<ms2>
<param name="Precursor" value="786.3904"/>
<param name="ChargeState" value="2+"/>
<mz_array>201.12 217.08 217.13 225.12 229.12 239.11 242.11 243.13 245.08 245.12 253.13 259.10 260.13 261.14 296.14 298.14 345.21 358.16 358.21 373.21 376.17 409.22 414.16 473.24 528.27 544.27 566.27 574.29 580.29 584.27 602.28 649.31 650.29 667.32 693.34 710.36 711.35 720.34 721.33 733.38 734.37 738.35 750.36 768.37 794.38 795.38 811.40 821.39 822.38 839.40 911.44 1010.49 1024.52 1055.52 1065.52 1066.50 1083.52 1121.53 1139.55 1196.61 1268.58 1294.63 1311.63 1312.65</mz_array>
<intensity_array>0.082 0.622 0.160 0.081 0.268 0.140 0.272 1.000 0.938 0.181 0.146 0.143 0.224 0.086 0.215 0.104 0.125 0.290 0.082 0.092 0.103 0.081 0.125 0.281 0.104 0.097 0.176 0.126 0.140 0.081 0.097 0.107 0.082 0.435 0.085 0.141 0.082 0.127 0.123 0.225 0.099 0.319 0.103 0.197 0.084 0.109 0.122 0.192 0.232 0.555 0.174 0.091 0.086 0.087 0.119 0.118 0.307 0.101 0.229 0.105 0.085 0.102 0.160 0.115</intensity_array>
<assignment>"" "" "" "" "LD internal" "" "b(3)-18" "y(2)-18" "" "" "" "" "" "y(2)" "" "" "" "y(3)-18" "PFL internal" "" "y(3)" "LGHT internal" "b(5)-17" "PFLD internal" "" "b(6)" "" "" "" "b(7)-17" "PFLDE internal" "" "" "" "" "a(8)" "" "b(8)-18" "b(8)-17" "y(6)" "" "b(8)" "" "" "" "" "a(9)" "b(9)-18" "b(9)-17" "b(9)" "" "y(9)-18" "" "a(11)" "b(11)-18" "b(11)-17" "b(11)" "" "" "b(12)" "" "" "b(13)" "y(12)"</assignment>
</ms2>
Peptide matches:
- TASGNLGHTPFLDEL (confident)
Molecular formula: C69H106N18O24; Theoretical neutral mass: 1570.7627 Da; Mass error: +2.2 ppm; Intensity explained: 50%; Bond coverage: 7 of 14; Observed mass: 1570.766 Da; Residues the ladder does not order: T1-S3, G4-L6, G7-H8, P10-F11, E14-L15

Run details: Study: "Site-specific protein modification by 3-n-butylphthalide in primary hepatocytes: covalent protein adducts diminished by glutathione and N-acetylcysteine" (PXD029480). Source organism: Rattus norvegicus. Proteolytic enzyme: trypsin. The measurements were made on Q Exactive HF-X.